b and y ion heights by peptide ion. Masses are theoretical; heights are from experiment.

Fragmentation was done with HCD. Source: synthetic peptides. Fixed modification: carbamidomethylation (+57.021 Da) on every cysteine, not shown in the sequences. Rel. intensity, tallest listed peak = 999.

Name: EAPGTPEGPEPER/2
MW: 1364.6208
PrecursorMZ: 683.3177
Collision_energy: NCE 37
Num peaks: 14
175.119 247 y1
201.087 56 b2
401.214 491 y3
455.717 682 y8²⁺
456.209 236 b5
506.241 34 y9²⁺
583.278 58 y11²⁺
627.310 329 y5
684.331 999 y6
813.374 268 y7
910.427 896 y8
1011.474 65 y9
1068.496 123 y10
1165.548 71 y11

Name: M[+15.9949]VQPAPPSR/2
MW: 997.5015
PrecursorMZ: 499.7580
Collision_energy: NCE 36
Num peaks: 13
175.119 42 y1
228.632 79 y4²⁺
247.111 150 b2
262.151 7 y2
312.677 21 y6²⁺
359.204 58 y3
375.170 181 b3
456.257 236 y4
527.294 85 y5
543.260 5 b5
624.346 999 y6
752.405 157 y7
851.473 28 y8

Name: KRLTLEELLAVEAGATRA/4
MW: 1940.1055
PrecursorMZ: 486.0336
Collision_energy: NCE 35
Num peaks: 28
143.105 5 b2²⁺
209.624 22 y4²⁺
238.135 22 y5²⁺
246.156 32 y2
273.653 50 y6²⁺
285.203 14 b2
347.204 242 y3
371.235 16 b6²⁺
398.287 6 b3
418.241 208 y4
435.756 81 b7²⁺
475.262 999 y5
492.298 324 b8²⁺
499.335 17 b4
546.299 581 y6
548.840 265 b9²⁺
584.358 405 b10²⁺
612.419 25 b5
633.893 114 b11²⁺
675.342 237 y7
698.414 42 b12²⁺
741.462 36 b6
774.410 18 y8
845.448 6 y9
870.504 68 b7
983.588 84 b8
1096.672 19 b9
1167.710 48 b10

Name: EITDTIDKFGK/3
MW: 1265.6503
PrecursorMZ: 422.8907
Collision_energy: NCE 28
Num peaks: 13
147.113 999 y1
204.134 176 y2
243.134 91 b2
351.203 219 y3
354.208 87 y6²⁺
404.732 305 y7²⁺
462.245 394 y8²⁺
479.298 70 y4
512.769 658 y9²⁺
594.325 518 y5
707.409 279 y6
808.456 337 y7
923.483 70 y8